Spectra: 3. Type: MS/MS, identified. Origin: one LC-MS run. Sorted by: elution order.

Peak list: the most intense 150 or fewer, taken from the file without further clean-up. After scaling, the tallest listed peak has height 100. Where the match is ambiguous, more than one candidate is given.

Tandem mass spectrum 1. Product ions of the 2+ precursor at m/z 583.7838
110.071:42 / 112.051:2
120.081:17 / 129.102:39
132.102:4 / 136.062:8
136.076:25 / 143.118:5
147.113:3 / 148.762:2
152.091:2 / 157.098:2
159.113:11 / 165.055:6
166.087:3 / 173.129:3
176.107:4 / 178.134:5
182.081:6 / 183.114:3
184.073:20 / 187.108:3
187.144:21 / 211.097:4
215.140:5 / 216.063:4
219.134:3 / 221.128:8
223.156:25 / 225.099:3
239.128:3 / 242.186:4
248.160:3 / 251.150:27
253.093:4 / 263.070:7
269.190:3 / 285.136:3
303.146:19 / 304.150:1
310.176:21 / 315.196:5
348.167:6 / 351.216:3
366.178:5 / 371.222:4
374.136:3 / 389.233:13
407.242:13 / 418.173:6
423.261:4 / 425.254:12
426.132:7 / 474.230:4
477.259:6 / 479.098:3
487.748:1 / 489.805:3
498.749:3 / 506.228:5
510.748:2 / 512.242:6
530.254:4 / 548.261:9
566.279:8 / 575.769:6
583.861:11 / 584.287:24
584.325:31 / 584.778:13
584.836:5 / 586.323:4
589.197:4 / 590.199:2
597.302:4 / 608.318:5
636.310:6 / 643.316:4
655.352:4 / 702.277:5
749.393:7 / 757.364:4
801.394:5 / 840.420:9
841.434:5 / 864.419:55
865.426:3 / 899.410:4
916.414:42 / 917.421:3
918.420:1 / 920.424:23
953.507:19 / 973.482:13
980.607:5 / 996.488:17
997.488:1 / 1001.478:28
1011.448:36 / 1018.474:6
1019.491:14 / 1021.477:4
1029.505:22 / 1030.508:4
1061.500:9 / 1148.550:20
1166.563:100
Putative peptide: HLDGNVLDHF
Estimated confidence: confident, 99%
Modifications: none | Formula: C52H75N15O16 | Backbone bonds with an ion: 7 of 9 | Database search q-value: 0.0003 | Taxon: Homo sapiens | Precursor neutral mass: 1165.553 Da
Marked peaks:
110.071	immonium H
120.081	immonium F
166.087	y1
223.156	a2
251.150	b2
285.136	y2-H2O
303.146	y2
304.150	y2 isotope
348.167	b3-H2O
366.178	b3
418.173	y3
608.318	a6
636.310	b6
749.393	b7
801.394	y7
864.419	b8
865.426	b8 isotope
916.414	y8
917.421	y8 isotope
918.420	y8 2nd isotope
973.482	a9
1001.478	b9
1029.505	y9
1030.508	y9 isotope
1166.563	precursor

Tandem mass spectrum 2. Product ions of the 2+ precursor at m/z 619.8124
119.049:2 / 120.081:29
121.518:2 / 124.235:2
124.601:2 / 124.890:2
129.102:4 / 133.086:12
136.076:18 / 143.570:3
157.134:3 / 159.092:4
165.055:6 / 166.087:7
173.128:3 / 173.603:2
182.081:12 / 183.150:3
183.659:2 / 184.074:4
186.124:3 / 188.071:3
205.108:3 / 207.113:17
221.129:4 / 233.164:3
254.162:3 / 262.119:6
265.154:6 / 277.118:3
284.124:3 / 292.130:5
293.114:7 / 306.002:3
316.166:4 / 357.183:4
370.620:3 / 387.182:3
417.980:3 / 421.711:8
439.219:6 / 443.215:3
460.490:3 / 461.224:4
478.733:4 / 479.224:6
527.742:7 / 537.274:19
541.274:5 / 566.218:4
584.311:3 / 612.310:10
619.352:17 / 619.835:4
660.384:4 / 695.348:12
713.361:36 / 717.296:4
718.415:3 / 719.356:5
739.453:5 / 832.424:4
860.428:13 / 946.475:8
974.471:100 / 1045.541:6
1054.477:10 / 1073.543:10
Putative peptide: RPASEATFNVF
Estimated confidence: confident, 99%
Modifications: none | Formula: C56H83N15O17 | Backbone bonds with an ion: 7 of 10 | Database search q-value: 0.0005 | Taxon: Homo sapiens | Precursor neutral mass: 1237.610 Da
Marked peaks:
120.081	immonium F
166.087	y1
254.162	b2
262.119	internal-FN
265.154	y2
357.183	b7 2+
421.711	b8-H2O 2+
478.733	b9-H2O 2+
479.224	b9-NH3 2+
537.274	b10 2+
541.274	b5
612.310	b6
695.348	b7-H2O
713.361	b7
860.428	b8
946.475	a9
974.471	b9
1045.541	a10
1073.543	b10

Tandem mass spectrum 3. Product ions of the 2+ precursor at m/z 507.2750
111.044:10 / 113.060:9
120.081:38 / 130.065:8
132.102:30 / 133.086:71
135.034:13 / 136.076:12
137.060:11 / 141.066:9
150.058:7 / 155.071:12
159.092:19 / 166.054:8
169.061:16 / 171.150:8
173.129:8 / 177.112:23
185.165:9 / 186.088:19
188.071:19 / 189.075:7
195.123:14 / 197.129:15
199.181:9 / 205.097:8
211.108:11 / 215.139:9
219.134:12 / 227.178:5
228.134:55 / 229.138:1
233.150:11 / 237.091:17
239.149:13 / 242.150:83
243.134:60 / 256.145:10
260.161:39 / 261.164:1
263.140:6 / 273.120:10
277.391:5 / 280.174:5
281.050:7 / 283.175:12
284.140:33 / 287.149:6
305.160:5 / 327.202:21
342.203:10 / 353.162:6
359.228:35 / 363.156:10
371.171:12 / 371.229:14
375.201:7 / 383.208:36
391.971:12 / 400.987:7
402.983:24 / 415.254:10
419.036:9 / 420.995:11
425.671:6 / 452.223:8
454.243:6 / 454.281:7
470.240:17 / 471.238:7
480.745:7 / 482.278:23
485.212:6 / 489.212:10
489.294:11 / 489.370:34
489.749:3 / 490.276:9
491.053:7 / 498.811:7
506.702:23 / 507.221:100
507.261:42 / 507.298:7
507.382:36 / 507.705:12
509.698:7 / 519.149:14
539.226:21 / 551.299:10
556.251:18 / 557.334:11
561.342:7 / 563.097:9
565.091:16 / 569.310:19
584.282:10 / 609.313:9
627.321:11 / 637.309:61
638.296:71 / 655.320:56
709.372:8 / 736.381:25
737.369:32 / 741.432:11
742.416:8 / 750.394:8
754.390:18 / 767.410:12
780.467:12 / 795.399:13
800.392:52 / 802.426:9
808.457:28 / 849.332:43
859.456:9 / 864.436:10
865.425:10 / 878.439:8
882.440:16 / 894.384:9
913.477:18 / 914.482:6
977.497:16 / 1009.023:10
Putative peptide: ANSPWVVQL
Estimated confidence: confident, 99%
Modifications: none | Formula: C47H72N12O13 | Backbone bonds with an ion: 6 of 8 | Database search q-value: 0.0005 | Precursor neutral mass: 1012.535 Da
Marked peaks:
132.102	y1
159.092	immonium W
169.061	b2-NH3
186.088	b2
242.150	y2-H2O
243.134	y2-NH3
260.161	y2
261.164	y2 isotope
273.120	b3
327.202	internal-VVQ
342.203	y3-NH3
353.162	internal-SPW-H2O
359.228	y3
371.171	internal-SPW
383.208	internal-PWV
470.240	internal-SPWV
471.238	internal-SPWV isotope
482.278	internal-PWVV
485.212	internal-NSPW
539.226	b5-NH3
556.251	b5
627.321	a6
637.309	b6-H2O
638.296	b6-NH3
655.320	b6
736.381	b7-H2O
737.369	b7-NH3
741.432	y6
754.390	b7
864.436	b8-H2O
865.425	b8-NH3
882.440	b8

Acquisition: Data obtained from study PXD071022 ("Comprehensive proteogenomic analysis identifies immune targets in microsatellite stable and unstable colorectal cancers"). The analysed material came from Homo sapiens. The sample: material: primary tumor tissue (colon); clinical group: gastrointestinal stromal tumor; extract: HLA class I peptides (W6/32 immunoprecipitation). The analysis was done without digesting the sample with a protease. The instrument was Orbitrap Ascend.